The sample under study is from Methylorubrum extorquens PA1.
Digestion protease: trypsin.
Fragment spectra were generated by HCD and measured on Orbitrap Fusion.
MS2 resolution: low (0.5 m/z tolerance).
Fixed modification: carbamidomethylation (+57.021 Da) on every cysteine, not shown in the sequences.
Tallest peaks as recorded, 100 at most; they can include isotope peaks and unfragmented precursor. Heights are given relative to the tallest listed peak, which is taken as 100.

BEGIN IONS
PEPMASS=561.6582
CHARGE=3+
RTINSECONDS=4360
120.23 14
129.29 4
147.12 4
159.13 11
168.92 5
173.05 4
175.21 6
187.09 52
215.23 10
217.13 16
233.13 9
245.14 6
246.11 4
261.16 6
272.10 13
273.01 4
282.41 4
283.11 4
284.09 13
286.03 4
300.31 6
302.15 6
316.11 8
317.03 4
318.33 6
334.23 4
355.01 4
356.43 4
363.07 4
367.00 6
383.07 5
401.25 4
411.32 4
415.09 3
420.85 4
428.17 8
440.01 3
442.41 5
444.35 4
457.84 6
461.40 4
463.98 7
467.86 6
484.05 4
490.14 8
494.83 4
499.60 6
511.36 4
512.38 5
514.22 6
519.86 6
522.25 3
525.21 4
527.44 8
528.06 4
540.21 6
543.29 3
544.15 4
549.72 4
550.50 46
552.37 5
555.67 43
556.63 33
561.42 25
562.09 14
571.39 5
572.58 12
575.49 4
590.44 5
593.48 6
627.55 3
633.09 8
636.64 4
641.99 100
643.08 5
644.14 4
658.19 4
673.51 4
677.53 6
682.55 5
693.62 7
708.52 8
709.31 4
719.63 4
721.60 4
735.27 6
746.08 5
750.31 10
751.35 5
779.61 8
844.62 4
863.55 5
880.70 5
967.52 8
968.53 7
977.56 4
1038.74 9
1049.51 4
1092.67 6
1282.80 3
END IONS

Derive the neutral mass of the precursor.
(m/z − 1.00728) × 3 = 1681.953 Da.

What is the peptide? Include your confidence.
* TISVPFASTAHGLLLR 0.99

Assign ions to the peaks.
* 120.23 = imm. F
* 175.21 = y1
* 187.09 = a2
* 215.23 = b2
* 302.15 = b3
* 519.86 = y10^2+
* 555.67 = p-18^3+
* 571.39 = y5
* 593.48 = y11^2+
* 633.09 = b13-18^2+ or y12-18^2+
* 641.99 = y12^2+ or b13^2+
* 708.52 = y6
* 779.61 = y7
* 880.70 = y8
* 1038.74 = y10

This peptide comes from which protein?
Putative aliphatic sulfonates-binding protein (TK0001_2368, A0A2N9AP82), residues 156 to 171; it is shared, with other genes numbering 2.